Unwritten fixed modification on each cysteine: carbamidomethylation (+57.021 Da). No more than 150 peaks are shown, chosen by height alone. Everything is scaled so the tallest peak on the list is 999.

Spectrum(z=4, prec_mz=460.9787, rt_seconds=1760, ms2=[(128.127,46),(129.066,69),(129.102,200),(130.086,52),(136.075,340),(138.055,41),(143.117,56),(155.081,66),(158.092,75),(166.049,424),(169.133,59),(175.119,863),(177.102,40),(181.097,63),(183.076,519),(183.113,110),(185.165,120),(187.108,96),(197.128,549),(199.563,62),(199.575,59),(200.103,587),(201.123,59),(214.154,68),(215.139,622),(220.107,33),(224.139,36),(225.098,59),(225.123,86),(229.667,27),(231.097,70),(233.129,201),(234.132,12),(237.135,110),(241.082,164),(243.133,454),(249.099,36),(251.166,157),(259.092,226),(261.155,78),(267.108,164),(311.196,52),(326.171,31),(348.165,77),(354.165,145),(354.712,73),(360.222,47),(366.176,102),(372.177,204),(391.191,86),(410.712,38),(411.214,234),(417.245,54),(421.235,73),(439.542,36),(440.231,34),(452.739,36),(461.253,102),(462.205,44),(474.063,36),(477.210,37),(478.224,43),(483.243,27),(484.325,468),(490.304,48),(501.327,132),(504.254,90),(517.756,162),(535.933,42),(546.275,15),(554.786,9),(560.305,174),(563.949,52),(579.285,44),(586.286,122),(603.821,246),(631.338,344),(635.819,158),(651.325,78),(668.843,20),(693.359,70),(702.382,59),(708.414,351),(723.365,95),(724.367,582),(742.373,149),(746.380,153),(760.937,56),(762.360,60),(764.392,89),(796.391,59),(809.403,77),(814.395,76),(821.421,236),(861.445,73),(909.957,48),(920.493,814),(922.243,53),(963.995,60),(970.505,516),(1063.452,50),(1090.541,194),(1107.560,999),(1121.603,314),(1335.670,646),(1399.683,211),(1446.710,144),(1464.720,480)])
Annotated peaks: 175.119: y1, 501.327: y4, 251.166: y4++, 517.756: y8++, 586.286: y9++, 391.191: y9+++, 635.819: y10++, 1399.683: y11, 200.103: b2, 158.092: y1-NH3, 970.505: y8-CH4SO, 1107.560: y9-CH4SO, 603.821: y10-CH4SO++, 1335.670: y11-CH4SO, 1464.720: y12-CH4SO, 183.076: b2-NH3
Best match: AQLEEVHEQM(+15.99)EGLRR
Estimated confidence: very strong
Chemical formula: C75H125N25O27S
Theoretical neutral mass: 1839.8897 Da
Explained intensity: 34%
Backbone bonds with an ion: 7 of 14
Precursor neutral mass: 1839.886 Da
Order taken from the database: A1-Q2, L3-E4, E8-E11, G12-R14
Probably co-isolated: VPYAEVGGK (2+, m/z 460.25): 197.128: b2, 261.155: y3, 360.222: y4, 560.305: y6, 723.365: y7

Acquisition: Organism of origin: Schistosoma mansoni. The sample: material: esophageal fragment of adult worm; time: adult, 45 days after mouse infection. Digested with trypsin. Data acquired on Q Exactive HF.